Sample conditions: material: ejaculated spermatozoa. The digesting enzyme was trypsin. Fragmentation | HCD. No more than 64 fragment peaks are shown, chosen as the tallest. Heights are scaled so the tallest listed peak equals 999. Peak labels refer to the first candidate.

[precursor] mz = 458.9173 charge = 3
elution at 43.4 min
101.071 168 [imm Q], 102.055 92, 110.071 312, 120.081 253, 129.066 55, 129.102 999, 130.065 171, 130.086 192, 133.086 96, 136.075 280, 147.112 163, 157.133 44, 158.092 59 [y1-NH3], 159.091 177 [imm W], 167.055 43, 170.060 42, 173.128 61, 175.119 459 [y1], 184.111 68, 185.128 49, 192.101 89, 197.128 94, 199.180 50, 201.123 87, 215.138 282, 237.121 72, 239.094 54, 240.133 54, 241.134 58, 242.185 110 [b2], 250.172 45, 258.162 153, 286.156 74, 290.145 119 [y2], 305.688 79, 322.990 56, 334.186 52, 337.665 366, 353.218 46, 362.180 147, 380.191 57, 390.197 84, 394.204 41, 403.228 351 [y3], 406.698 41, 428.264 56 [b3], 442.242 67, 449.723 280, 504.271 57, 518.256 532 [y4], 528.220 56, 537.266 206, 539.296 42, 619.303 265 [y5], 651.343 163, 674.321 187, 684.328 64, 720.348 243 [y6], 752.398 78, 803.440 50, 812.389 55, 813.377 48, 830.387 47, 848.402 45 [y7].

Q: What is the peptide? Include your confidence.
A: LKWVQTTDLDR (prob. 0.99)

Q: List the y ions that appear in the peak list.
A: y1, y2, y3, y4, y5, y6 and y7.

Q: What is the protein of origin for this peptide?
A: Leucine-rich repeat-containing protein 37B (LRRC37B, Q96QE4), residues 152 to 162.